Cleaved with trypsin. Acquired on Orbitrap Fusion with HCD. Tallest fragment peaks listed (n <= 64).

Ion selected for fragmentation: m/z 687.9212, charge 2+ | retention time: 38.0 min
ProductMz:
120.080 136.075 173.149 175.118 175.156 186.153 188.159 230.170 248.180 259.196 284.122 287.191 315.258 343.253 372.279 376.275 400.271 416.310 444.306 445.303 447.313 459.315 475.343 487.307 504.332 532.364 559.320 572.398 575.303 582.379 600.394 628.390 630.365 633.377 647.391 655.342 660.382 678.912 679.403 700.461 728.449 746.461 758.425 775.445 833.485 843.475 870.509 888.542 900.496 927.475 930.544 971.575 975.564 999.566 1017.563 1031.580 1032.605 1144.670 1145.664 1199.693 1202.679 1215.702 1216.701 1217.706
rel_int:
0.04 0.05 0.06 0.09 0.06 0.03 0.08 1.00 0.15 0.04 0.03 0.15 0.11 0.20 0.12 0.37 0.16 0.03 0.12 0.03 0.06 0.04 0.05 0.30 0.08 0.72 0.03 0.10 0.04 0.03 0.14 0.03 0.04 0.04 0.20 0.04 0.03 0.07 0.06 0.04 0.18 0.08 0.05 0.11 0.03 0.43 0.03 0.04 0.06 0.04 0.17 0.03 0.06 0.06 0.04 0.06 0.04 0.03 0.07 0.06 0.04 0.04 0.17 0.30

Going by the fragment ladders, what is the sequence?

Given a precursor m/z of 687.9212 and a charge of 2+, the neutral mass equals 1373.828 Da.

For the y series, read from the C-terminus and start from water plus a proton (19.018):
y1 376.275: +357.257 = K(+229.16)
y2 475.343: +99.068 = V
y3 532.364: +57.021 = G
y4 647.391: +115.027 = maybe D
y5 775.445: +128.054 = Q
y7 975.564: +200.119 = maybe L/I + S, or T + V; order not shown
Last y ion to MH+: 399.27 = maybe A + V, or G + L/I, after taking off the terminal +229.16; order not shown

b series, N-terminal end first, starting from the mass of a proton (1.007):
b1 287.191: +286.184 = G with the terminal +229.16
b2 400.271: +113.080 = L/I
b3 487.307: +87.036 = S
b4 600.394: +113.087 = L/I
b5 728.449: +128.055 = Q
b6 843.475: +115.026 = maybe D
b7 900.496: +57.021 = G
b8 999.566: +99.070 = V
The whole peptide (MH+ - H2O) lies 357.26 above the last b ion, matching K(+229.16)

That gives (tmt)-GLSLQ[115.026]GVK(tmt); these steps do not settle the rest. Each L may be isoleucine.

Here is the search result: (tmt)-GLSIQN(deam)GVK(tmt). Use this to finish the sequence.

N(deam) weighs 115.027, for the gap of 115.026.
Peptide mass: 1373.828 Da (calculated).

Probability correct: 0.99
Annotation:
- 230.170: tag ion
- 259.196: a1
- 287.191: b1
- 372.279: a2
- 376.275: y1
- 400.271: b2
- 459.315: a3
- 475.343: y2
- 487.307: b3
- 532.364: y3
- 572.398: a4
- 582.379: b4-H2O
- 600.394: b4
- 630.365: y4-NH3
- 647.391: y4
- 678.912: parent-H2O^2
- 679.403: parent-NH3^2
- 728.449: b5
- 758.425: y5-NH3
- 775.445: y5
- 843.475: b6
- 900.496: b7
- 971.575: a8
- 975.564: y7
- 999.566: b8